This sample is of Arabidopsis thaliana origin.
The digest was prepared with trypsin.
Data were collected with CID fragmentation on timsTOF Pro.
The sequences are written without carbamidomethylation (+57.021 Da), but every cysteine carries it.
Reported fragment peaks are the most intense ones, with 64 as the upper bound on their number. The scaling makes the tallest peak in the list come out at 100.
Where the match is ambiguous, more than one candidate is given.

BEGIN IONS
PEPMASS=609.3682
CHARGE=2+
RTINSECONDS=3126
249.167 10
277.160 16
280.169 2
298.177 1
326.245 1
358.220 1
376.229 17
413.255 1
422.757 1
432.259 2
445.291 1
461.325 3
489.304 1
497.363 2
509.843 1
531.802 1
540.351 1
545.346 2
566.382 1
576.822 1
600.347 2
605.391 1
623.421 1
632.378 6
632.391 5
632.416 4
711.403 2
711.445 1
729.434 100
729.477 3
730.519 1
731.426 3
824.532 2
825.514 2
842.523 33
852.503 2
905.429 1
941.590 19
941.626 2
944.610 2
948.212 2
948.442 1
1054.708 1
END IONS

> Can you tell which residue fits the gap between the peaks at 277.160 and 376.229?
The separation is 99.069, consistent with valine (V) at residue mass 99.068.

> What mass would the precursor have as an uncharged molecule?
1216.722 Da. Working: subtract the proton mass 1.00728 from the m/z, then multiply by 2.

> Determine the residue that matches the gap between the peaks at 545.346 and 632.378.
The residue mass of serine (S) is 87.032, which matches the gap of 87.032.

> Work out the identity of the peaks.
432.259	y4
545.346	y5 +L
632.378	y6 +S
729.434	y7 +P
842.523	y8 +L
941.590	y9 +V
277.160	b2 +YL
376.229	b3 +V
489.304	b4 +L
413.255	y8-17^2
358.220	b3-18
249.167	a2
326.245	internal LVL

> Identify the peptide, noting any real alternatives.
1) YLVLPSLISGR | confident, 99%

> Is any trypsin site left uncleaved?
No missed sites.